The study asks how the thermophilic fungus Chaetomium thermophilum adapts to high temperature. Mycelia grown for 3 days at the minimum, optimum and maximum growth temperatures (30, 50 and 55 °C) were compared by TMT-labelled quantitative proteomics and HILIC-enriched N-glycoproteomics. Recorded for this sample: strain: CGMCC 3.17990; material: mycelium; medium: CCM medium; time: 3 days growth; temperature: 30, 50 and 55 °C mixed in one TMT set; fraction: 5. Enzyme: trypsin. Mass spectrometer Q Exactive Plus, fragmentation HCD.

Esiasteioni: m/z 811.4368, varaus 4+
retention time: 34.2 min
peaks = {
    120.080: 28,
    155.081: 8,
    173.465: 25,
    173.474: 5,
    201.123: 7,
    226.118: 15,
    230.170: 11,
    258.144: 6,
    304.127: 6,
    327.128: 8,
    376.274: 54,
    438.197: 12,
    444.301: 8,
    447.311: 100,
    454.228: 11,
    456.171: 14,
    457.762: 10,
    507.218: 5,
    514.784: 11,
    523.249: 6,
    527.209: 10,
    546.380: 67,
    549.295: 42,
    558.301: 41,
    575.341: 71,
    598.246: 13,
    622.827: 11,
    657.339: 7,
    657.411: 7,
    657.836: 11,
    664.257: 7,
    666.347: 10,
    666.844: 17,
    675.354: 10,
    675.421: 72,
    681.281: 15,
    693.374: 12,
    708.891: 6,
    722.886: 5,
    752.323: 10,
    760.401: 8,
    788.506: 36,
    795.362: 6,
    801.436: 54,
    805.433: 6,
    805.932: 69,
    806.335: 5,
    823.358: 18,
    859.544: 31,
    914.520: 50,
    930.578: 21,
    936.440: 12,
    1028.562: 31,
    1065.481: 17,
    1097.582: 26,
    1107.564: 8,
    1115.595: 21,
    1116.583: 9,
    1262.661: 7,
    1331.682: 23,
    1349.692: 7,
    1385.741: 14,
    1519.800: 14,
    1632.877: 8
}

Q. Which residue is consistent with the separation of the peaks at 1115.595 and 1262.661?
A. The gap equals 147.066 and corresponds to phenylalanine (F), which has a residue mass of 147.068.

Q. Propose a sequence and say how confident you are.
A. [TMT6plex]-TLMPELNSFSIGLPGAPDNEAALEVAK[TMT6plex]
ID confidence: very high, 99%

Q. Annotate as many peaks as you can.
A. 376.274 y1, 447.311 y2, 546.380 y3, 675.421 y4, 788.506 y5, 859.544 y6, 930.578 y7, 1385.741 y11, 693.374 y11++, 805.932 y14++, 444.301 b2, 575.341 b3, 801.436 b5, 914.520 b6, 1028.562 b7, 1115.595 b8, 1262.661 b9, 1349.692 b10, 1519.800 b12, 1632.877 b13, 657.411 y4-H2O, 1097.582 b8-H2O, 1331.682 b10-H2O, 155.081 PG internal, 201.123 SI internal, 226.118 PGA internal, 258.144 SIG internal, 327.128 PDN internal, 438.197 PGAPD internal, 454.228 PELN internal, 456.171 PDNE internal, 527.209 PDNEA internal, 598.246 PDNEAA internal, 120.080 immonium F, 230.170 intact tag

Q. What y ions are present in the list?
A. y1, y2, y3, y4, y5, y6, y7, y11 and y14.

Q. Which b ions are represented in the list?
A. b2, b3, b5, b6, b7, b8, b9, b10, b12 and b13.